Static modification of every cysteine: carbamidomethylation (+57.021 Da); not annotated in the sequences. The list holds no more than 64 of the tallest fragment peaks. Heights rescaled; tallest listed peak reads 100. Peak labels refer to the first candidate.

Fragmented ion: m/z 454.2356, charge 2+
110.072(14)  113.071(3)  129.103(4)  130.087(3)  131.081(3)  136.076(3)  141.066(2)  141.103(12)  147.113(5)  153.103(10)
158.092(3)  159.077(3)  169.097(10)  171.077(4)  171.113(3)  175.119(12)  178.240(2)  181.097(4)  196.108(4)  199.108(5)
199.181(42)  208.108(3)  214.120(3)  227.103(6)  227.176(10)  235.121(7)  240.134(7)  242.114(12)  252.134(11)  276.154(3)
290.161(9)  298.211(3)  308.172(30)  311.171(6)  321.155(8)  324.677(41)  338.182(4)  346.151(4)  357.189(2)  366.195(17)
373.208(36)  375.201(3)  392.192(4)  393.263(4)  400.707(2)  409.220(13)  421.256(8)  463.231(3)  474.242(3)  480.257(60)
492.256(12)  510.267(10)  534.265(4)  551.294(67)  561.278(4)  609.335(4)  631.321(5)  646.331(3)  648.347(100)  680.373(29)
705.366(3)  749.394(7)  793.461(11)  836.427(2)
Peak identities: 131.081 = a2, 136.076 = imm(Y), 141.066 = b2-H2O, 141.103 = int. PA-CO, 158.092 = y1-NH3, 159.077 = b2, 169.097 = int. PA, 171.113 = int. TP-CO, 175.119 = y1, 181.097 = int. TP-H2O, 199.108 = int. TP, 214.120 = int. AAA, 240.134 = int. PAA, 242.114 = b3-H2O, 276.154 = y5 2+, 311.171 = int. PAAA, 321.155 = y2-NH3, 324.677 = y6 2+, 338.182 = y2, 366.195 = y7-H2O 2+, 375.201 = y7 2+, 392.192 = y3-NH3, 409.220 = y3, 463.231 = y4-NH3, 480.257 = y4, 534.265 = y5-NH3, 551.294 = y5, 631.321 = y6-NH3, 648.347 = y6, 749.394 = y7, 836.427 = y8
Candidate: ASTPAAAYR
Confidence in the match: firm, 99%
PTMs: none; Theoretical neutral mass: 906.4559 Da; Matched intensity: 59%; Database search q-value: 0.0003; Residues whose order the peaks leave open: none
Further peaks fit a co-eluting peptide: LLAVHPEK, 2+, precursor 453.78. Ions: 147.113 = y1, 227.176 = b2, 298.211 = b3, 373.208 = y3, 510.267 = y4, 609.335 = y5, 680.373 = y6, 793.461 = y7

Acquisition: Sample from Moorella thermoacetica ATCC 39073. Sample conditions: strain: ATCC 39073. The protease used was trypsin. These are HCD spectra acquired on Orbitrap Fusion Lumos.